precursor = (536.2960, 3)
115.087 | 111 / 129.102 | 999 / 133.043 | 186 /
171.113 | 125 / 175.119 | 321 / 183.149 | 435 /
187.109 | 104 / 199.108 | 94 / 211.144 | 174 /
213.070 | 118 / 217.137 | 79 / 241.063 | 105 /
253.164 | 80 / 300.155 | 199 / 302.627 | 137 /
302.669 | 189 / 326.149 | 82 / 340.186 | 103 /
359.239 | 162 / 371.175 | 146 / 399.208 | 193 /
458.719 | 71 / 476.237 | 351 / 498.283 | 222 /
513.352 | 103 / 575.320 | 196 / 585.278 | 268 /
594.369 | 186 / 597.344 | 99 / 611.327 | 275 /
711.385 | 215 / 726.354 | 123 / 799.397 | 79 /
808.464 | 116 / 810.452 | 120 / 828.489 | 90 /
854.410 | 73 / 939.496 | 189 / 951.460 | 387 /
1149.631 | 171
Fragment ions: 175.119 -> y1, 399.208 -> y3, 597.344 -> y5, 711.385 -> y6, 810.452 -> y7, 939.496 -> y8, 1149.631 -> y10, 575.320 -> y10++, 340.186 -> internal PIE
Assignment: MKPTPIEVNVVSHR
Confidence: 99%
Mods: none
Calculated mass: 1605.8661 Da
Error: +0.0 ppm
Cleavages seen: 7 of 13
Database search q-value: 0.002
Protein match: Actin protein 3B (EmuJ_000292600, A0A068XZE9)
Organism: Echinococcus multilocularis
Neutral mass: 1605.866 Da
Residues the ladder does not order: M1-T4, P5-I6, S12-H13
Probably co-isolated: C(cam)PIADVPQDHDALR, 3+, precursor 536.26. Ions: 359.239 -> y3, 371.175 -> b3, 611.327 -> y5, 726.354 -> y6, 854.410 -> y7, 951.460 -> y8

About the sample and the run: Sample organism: Echinococcus multilocularis. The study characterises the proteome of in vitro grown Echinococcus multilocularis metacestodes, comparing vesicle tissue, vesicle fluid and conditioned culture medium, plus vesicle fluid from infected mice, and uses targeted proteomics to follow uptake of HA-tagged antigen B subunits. Sample details: material: metacestode vesicle tissue; method: nanoLC C18, Q Exactive, data-dependent label-free. enzyme=trypsin. Frag. method: HCD.